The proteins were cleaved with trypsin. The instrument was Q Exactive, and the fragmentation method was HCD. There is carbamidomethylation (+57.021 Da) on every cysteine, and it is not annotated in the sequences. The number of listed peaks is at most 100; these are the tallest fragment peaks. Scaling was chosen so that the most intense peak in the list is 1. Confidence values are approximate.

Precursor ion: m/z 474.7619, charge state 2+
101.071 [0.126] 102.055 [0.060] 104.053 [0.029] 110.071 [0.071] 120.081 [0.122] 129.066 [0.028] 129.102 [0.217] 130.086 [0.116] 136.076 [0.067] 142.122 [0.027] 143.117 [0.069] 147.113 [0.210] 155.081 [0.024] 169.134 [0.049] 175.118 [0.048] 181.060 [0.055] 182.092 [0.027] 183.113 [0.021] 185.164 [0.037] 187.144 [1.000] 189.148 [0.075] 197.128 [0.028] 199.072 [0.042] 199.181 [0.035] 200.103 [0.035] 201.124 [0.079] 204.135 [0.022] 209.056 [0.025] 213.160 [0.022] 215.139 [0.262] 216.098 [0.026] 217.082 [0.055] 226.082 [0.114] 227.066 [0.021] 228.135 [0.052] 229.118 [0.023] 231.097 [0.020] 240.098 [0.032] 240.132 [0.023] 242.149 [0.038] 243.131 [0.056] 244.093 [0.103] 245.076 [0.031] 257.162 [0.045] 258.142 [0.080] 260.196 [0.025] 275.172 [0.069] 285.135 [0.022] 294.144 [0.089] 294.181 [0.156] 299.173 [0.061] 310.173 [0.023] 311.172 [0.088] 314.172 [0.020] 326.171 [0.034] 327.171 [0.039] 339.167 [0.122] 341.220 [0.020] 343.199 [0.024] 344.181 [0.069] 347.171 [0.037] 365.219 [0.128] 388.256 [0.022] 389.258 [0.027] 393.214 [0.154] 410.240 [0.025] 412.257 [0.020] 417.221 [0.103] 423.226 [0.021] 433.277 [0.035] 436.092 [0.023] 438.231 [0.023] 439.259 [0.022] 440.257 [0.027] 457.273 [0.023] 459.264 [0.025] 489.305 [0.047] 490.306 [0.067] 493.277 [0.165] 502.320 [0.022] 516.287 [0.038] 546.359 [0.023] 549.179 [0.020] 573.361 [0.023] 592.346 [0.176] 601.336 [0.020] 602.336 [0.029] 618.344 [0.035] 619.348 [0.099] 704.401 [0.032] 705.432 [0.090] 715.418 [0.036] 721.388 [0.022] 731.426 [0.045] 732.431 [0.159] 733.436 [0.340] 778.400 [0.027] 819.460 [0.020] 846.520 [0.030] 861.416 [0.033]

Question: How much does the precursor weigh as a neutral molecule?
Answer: Using (m/z − 1.00728) × 2, the mass is 947.509 Da.

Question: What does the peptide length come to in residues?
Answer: A total of 8 residues.

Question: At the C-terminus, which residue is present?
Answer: Lysine [K].

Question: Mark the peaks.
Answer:
147.113,y1
294.181,y2
365.219,y3
493.277,y4
592.346,y5
705.432,y6
410.240,y7++
244.093,b2
129.102,y1-H2O
130.086,y1-NH3
226.082,b2-H2O
227.066,b2-NH3
339.167,b3-H2O
438.231,b4-H2O
102.055,a1
216.098,a2
299.173,internal VQA
341.220,internal LVQ
347.171,internal QAF
412.257,internal LVQA
101.071,imm(Q)
120.081,imm(F)

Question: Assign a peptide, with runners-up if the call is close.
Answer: {"ENLVQAFK": 0.99}
Further peaks fit a co-eluting peptide: TLLETLQK, charge 2, m/z 473.28; its peaks: b2 215.139, y2 275.172, y3 388.256, y4 489.305, y5 618.344, y6 731.426